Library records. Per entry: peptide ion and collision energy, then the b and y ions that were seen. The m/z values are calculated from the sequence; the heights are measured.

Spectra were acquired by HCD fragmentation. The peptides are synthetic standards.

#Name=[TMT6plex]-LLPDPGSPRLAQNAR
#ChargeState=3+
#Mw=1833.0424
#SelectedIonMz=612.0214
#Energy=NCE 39
ProductMz|RA|annotation
175.119|18|y1+
246.156|2|y2+
343.254|36|b1+
360.199|1|y3+
456.338|31|b2+
463.270|4|y8++
488.258|3|y4+
506.786|1|y9++
535.297|2|y10++
559.295|8|y5+
583.823|100|y11++
668.418|42|b4+
672.379|11|y6+
689.863|1|y13++
737.933|1|b12++
822.492|1|b6+
830.473|1|b14++
909.524|6|b7+

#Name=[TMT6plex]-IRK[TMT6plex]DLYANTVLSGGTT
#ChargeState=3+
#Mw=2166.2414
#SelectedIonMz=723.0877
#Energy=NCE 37
ProductMz|RA|annotation
120.066|16|y1+
221.113|15|y2+
422.188|3|y5+
486.324|30|b4++
542.866|3|b5++
624.397|7|b6++
659.916|7|b7++
716.937|53|b8++
767.461|100|b9++
816.995|78|b10++
873.538|40|b11++
917.054|12|b12++
945.564|10|b13++
971.640|4|b4+
974.075|17|b14++

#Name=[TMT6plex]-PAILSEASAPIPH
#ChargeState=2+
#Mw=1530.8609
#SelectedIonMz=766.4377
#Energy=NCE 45
ProductMz|RA|annotation
156.077|100|y1+
253.130|46|y2+
327.223|2|b1+
398.260|52|b2+
511.344|57|b3+
624.428|33|b4+
711.460|19|b5+
840.503|22|b6+
911.540|14|b7+
998.572|12|b8+
1069.609|2|b9+

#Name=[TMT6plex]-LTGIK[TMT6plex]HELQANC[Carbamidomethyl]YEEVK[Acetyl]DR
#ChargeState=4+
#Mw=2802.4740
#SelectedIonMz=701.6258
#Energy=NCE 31
ProductMz|RA|annotation
175.119|16|y1+
280.164|5|y4++
290.146|10|y2+
370.246|17|b6+++
413.260|57|b7+++
450.955|48|b8+++
460.251|31|y3+
486.336|28|b5++
493.641|100|b9+++
517.320|45|b10+++
554.866|36|b6++
555.335|73|b11+++
559.320|36|y4+
570.753|5|y8++
608.678|42|b12+++
619.387|52|b7++
663.033|6|b13+++
675.929|43|b8++
688.362|71|y5+
706.047|20|b14+++
739.958|45|b9++
749.061|10|b15+++
775.477|30|b10++
817.405|85|y6+
832.498|51|b11++
912.514|10|b12++
980.468|52|y7+
1140.499|16|y8+
1254.542|17|y9+
1325.579|8|y10+

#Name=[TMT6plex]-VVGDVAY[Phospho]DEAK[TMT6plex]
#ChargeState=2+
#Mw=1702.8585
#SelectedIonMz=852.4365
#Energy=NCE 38
ProductMz|RA|annotation
329.239|100|b1+
376.276|55|y1+
428.307|49|b2+
447.313|41|y2+
485.328|14|b3+
576.355|50|y3+
600.355|94|b4+
691.382|13|y4+
699.424|25|b5+
770.461|20|b6+
934.412|8|y5+
1005.449|14|y6+
1013.491|5|b7+
1104.518|19|y7+
1128.518|17|b8+
1219.545|5|y8+
1257.560|8|b9+
1276.566|14|y9+
1328.597|5|b10+
1375.634|16|y10+

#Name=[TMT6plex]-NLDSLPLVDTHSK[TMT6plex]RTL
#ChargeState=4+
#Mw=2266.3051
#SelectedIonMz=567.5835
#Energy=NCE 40
ProductMz|RA|annotation
132.102|1|y1+
344.213|24|b1+
389.251|2|y3+
417.274|4|y5++
429.252|2|y9+++
457.297|23|b2+
485.803|8|y6++
499.298|4|y11+++
536.327|59|y7++
572.324|97|b3+
593.841|28|y8++
643.375|59|y9++
659.356|100|b4+
699.917|41|y10++
748.443|64|y11++
772.440|24|b5+
833.541|3|y5+
970.600|2|y6+
1071.647|3|y7+
1186.674|2|y8+
1285.743|1|y9+

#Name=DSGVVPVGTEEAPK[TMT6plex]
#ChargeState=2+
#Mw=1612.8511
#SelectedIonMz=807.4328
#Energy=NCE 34
ProductMz|RA|annotation
260.088|33|b3+
359.156|53|b4+
376.276|19|y1+
458.225|7|b5+
473.328|100|y2+
544.366|27|y3+
578.824|34|y9++
628.358|5|y10++
673.408|16|y4+
802.451|16|y5+
903.498|7|y6+
960.520|42|y7+
1059.588|4|y8+
1156.641|81|y9+